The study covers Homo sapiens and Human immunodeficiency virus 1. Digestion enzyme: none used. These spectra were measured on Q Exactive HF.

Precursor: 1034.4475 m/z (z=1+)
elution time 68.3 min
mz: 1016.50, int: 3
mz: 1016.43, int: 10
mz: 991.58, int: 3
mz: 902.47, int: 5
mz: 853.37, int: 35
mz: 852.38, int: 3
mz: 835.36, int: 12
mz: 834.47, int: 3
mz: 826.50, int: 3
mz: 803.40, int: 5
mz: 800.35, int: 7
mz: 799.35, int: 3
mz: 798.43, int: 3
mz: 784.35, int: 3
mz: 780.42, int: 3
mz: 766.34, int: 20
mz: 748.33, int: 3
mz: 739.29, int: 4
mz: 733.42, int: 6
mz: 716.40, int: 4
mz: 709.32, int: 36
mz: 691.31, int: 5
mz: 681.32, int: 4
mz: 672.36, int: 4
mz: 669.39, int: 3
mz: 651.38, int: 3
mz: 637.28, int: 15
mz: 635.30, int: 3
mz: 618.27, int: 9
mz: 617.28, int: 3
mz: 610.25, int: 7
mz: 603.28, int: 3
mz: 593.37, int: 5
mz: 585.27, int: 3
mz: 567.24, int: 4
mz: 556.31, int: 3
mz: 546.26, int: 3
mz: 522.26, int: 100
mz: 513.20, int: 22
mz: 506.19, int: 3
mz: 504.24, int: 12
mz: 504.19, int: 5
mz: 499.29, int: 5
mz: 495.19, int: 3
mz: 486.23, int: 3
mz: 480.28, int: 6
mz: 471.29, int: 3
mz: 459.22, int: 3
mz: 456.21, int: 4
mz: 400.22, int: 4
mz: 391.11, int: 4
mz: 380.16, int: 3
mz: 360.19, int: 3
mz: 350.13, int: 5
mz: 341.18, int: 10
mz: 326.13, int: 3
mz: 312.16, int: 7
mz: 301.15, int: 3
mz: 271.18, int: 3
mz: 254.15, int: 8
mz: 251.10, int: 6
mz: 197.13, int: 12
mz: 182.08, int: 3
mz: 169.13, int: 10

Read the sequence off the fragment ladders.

The precursor's neutral mass is 1033.440 Da, given m/z 1034.4475 and charge 1+.

Start at 19.018 (water plus a proton) and follow the y series from the C-terminus:
y1 182.08: +163.06 = Y
y3 326.13: +144.05 = maybe G + S; order not shown
y5 522.26: +196.13 = maybe P + V; order not shown
y6 637.28: +115.02 = D
y7 784.35: +147.07 = F
From the last y ion up to MH+: 250.10 = maybe C + F, or S + Y; order not shown

Take a proton (1.007) as the start and read the b series from the N-terminus:
b2 251.10: +250.09 = maybe C + F, or S + Y; order not shown
b4 513.20: +262.10 = maybe D + F, or M + M; order not shown
b5 610.25: +97.05 = P
b6 709.32: +99.07 = V
b7 766.34: +57.02 = G
b8 853.37: +87.03 = S
Interval from the last b ion to the full peptide (MH+ less H2O): 163.07 = Y

Sequence with mass gaps: [gap 250.09]FDPVGSY.

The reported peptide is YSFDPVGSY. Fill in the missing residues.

Gap 250.09 -> YS (250.095)
Total: 1033.439 Da calculated, 1033.440 Da from the precursor.

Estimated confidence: very strong, 99%
Peak identities:
169.13  internal PV-CO
182.08  y1
197.13  internal PV
251.10  b2
254.15  internal PVG
312.16  internal DPV
326.13  y3
341.18  internal PVGS
350.13  internal SFD
459.22  internal FDPV
495.19  b4-H2O
504.24  y5-H2O
513.20  b4
522.26  y5
610.25  b5
637.28  y6
681.32  a6
691.31  b6-H2O
709.32  b6
748.33  b7-H2O
766.34  b7
784.35  y7
835.36  b8-H2O
853.37  b8
1016.43  precursor-H2O